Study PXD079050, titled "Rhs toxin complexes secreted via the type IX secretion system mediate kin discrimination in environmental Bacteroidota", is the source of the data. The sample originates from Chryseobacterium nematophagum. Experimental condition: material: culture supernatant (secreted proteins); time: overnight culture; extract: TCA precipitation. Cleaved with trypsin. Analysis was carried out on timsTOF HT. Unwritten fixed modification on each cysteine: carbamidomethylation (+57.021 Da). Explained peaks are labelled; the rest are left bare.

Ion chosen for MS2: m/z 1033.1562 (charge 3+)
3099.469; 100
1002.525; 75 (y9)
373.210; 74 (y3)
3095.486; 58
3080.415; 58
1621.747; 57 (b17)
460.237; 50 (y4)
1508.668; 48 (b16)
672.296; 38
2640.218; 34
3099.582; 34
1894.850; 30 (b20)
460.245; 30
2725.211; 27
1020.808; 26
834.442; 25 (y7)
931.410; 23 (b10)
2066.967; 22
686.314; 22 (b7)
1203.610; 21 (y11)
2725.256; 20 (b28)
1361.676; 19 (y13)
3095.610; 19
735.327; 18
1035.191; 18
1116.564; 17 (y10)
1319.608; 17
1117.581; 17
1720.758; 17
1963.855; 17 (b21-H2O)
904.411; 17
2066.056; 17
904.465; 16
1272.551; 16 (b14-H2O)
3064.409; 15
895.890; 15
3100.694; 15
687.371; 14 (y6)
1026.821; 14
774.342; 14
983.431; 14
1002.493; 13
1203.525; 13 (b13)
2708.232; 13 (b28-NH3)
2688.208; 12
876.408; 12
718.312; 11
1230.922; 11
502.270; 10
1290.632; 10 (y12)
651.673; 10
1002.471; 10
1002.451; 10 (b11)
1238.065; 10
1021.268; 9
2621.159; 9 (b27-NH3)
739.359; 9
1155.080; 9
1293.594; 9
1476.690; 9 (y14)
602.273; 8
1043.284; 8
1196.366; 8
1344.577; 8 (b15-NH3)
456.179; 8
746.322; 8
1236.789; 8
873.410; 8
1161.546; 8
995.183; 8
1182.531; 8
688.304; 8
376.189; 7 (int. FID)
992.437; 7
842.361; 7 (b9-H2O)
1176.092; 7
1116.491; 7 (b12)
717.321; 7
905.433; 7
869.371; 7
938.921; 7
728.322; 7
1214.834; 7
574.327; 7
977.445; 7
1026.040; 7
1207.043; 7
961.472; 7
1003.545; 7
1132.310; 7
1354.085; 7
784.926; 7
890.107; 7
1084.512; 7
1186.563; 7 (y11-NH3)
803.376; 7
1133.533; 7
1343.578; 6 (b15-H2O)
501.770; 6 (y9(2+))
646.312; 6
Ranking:
* IADSNANSSAANSSAFIDASSNPAFNLSPEK [0.99]
Mods: none; Formula: C130H201N37O51; Bond coverage: 16 of 30; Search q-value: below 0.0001; Protein: Uncharacterized protein (D1632_06710, A0A3M7LAU8); Residues whose order the peaks leave open: I1-N7, S8-A10, S14-F16, P23-A24, N26-L27, P29-K31